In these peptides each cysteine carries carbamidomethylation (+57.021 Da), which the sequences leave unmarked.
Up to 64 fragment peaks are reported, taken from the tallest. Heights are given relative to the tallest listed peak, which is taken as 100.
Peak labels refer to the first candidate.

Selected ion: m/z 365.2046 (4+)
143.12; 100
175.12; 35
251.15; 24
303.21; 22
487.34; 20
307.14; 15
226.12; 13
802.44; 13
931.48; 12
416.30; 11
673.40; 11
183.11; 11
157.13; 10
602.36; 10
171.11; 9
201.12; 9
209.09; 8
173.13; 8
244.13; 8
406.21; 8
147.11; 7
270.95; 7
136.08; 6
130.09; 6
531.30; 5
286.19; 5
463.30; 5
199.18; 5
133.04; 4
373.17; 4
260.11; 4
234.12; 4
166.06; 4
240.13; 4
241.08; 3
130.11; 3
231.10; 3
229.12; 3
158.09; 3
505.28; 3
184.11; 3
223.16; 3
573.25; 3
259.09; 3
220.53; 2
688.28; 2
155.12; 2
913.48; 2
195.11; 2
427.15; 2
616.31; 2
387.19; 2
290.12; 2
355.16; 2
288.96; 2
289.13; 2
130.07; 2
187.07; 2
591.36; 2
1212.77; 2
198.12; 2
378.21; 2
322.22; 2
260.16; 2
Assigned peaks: y1 +R at 175.12, y2 +K at 303.21, y3 +I at 416.30, y4 +A at 487.34, y5 +D at 602.36, y6 +A at 673.40, y7 +E at 802.44, y8 +E at 931.48, b2 +GI at 171.11, y1-NH3 at 158.09, y2-NH3 at 286.19, y8-H2O at 913.48, a2 at 143.12, internal AD at 187.07, internal LD-CO at 201.12, internal LD at 229.12, internal EE-CO at 231.10, internal EE-H2O at 241.08, internal DK at 244.13, internal EE at 259.09, internal DKE-H2O at 355.16, internal DKE at 373.17, internal KEE at 387.19
Suggested sequence: GILDKEEADAIKR (0.99)
Formula: C62H108N18O22
Monoisotopic mass: 1456.7886 Da
Error: +0.5 ppm
Bonds covered: 9 of 12
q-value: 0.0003
Order not fixed by the main ion series: G1-I2, L3-K5

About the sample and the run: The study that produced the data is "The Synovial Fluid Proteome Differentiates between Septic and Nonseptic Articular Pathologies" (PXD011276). Organism: Equus caballus. Recorded for this sample: material: synovial fluid; health: osteochondrosis; extract: ProteoMiner low-abundance protein enrichment, on-bead tryptic digest. Protease for the digest: trypsin. Instrument = Q Exactive.